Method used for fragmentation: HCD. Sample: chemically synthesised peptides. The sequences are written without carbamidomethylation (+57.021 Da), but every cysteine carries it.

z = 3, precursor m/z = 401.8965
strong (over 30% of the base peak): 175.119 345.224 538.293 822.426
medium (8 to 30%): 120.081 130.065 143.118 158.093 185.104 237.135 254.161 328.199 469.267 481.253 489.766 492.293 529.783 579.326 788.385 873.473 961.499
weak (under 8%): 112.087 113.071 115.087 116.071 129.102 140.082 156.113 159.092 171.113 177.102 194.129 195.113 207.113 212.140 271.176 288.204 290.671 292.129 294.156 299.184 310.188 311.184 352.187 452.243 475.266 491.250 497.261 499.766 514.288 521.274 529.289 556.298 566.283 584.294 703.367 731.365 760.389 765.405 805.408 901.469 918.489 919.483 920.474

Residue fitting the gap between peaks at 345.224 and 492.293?
Taking the difference yields 147.069, in agreement with phenylalanine (F), residue mass 147.068.

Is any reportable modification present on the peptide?
No, none to report.

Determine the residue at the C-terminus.
Arginine, symbol R.

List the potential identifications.
KPRGWSFGIR
Confidence in the match: 0.99
Could also be: none

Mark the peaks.
112.087 imm R-NH3
120.081 imm F
143.118 int. GI-CO
158.093 y1-NH3
159.092 imm W
171.113 int. GI
175.119 y1
254.161 int. PR
271.176 y2-NH3
288.204 y2
292.129 int. SFG
311.184 int. PRG
328.199 y3-NH3
345.224 y3
475.266 y4-NH3
481.253 y8-NH3^2
489.766 y8^2
492.293 y4
497.261 int. PRGW
529.289 y9-H2O^2
529.783 y9-NH3^2
538.293 y9^2
579.326 y5
584.294 int. PRGWS
731.365 int. PRGWSF
765.405 y6
822.426 y7
961.499 y8-NH3

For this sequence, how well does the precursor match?
The calculated m/z comes out at 401.8964, for an error of +0.3 ppm.